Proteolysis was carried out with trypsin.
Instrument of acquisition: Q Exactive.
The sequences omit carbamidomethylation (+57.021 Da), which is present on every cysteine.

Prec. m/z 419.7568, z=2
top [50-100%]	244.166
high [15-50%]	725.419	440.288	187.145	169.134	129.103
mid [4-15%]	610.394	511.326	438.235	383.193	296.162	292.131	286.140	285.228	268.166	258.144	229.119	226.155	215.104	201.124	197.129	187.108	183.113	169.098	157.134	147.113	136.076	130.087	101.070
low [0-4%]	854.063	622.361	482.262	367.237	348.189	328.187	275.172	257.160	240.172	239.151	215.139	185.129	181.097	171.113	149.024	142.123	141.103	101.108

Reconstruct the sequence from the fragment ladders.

Precursor (2+) at m/z 419.7568: neutral mass 837.499 Da.

Beginning at water plus a proton (19.018), read the y ions from the C-terminus:
y1 147.113: +128.095 = K
y2 244.166: +97.053 = P
y4 440.288: +196.122 = a gap, perhaps P + V
y5 511.326: +71.038 = A
y6 610.394: +99.068 = V
y7 725.419: +115.025 = D
Interval from the last y ion to the full peptide (MH+): 113.09 = L/I

Stepping through the b ions from the N-terminus, beginning from a proton (1.007):
b2 229.119: +228.112 = a gap, perhaps D + L/I, or E + V, or M + P
b3 328.187: +99.068 = V

The steps fix LDVA<196.122>PK, where a mass stands for residues that they leave open. L = Leu or Ile.

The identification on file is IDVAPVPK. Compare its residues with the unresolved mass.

196.122: PV, 196.121 by calculation
Calculated mass 837.496 Da; observed 837.499 Da.

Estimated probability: 99%
Marked peaks: 101.108 -> immonium K; 129.103 -> y1-H2O+; 130.087 -> y1-NH3+; 141.103 -> internal AP-CO; 147.113 -> y1+; 169.098 -> internal AP; 169.134 -> internal PV-CO; 171.113 -> internal VA; 187.108 -> internal DV-CO; 197.129 -> internal PV; 201.124 -> a2+; 215.104 -> internal DV; 226.155 -> y2-H2O+; 229.119 -> b2+; 244.166 -> y2+; 268.166 -> internal VAP; 286.140 -> internal DVA; 328.187 -> b3+; 367.237 -> internal VAPV; 383.193 -> internal DVAP; 440.288 -> y4+; 511.326 -> y5+; 610.394 -> y6+; 725.419 -> y7+